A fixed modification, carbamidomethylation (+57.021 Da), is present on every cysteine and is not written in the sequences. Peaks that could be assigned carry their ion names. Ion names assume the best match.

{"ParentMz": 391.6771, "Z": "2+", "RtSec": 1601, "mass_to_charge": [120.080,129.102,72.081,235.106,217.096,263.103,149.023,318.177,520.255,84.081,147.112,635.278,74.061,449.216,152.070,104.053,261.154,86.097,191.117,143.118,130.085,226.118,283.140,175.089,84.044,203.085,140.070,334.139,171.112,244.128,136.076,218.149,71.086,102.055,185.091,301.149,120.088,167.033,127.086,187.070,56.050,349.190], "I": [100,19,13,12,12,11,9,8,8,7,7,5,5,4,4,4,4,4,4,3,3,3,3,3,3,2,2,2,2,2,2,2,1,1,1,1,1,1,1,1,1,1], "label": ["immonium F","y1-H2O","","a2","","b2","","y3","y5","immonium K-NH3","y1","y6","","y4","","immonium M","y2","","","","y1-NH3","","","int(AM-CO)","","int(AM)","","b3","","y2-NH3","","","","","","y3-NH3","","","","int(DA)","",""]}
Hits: {"FDAMGNK": "confident"}
Mods: none; Chemical formula: C33H51N9O11S; Calculated monoisotopic mass: 781.3429 Da; Bond coverage: 6 of 6; Precursor neutral mass: 781.340 Da

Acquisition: The sample material stems from Saccharomyces cerevisiae. Benchmark study testing how statistical analysis affects the detection of differentially abundant proteins in label-free LC-MS/MS. Four samples with a constant yeast tryptic digest background were spiked with six proteins at different known amounts, and each sample was analysed in three acquisitions. This project holds the OpenMS analysis exported to mzTab. Recorded for this sample: strain: S288c (ATCC 204508); material: tryptic digest of whole cells with spiked-in protein digests; spike-in mixture: sample 1. Peptides were generated by digestion with trypsin. Which instrument and fragmentation? Q Exactive and HCD.